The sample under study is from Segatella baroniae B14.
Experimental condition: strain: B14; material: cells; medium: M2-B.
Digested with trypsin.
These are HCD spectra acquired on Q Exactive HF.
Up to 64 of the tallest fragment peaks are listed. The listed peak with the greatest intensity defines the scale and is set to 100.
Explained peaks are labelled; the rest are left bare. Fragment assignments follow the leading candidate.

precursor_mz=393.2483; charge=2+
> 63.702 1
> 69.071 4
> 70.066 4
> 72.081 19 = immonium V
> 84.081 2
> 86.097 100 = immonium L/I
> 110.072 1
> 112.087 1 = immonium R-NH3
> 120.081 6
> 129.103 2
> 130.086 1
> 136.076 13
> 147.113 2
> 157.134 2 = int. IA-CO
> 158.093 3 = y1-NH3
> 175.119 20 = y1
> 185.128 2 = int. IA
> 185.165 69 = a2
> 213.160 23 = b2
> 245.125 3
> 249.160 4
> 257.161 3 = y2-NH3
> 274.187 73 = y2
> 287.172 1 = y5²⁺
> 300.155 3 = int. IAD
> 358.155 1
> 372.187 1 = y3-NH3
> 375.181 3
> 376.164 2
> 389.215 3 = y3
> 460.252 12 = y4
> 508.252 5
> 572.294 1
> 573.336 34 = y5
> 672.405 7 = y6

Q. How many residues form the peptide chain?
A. Peptide length = 7 residues.

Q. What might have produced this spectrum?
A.
- IVIADVR - 0.99

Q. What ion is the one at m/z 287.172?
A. For m/z 287.172, the assignment is y5²⁺: the last 5 residues (IADVR), charge 2+.

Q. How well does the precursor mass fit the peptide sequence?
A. Calculated m/z: 393.2476; error: +1.7 ppm.

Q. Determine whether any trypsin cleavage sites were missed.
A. Missed sites: 0.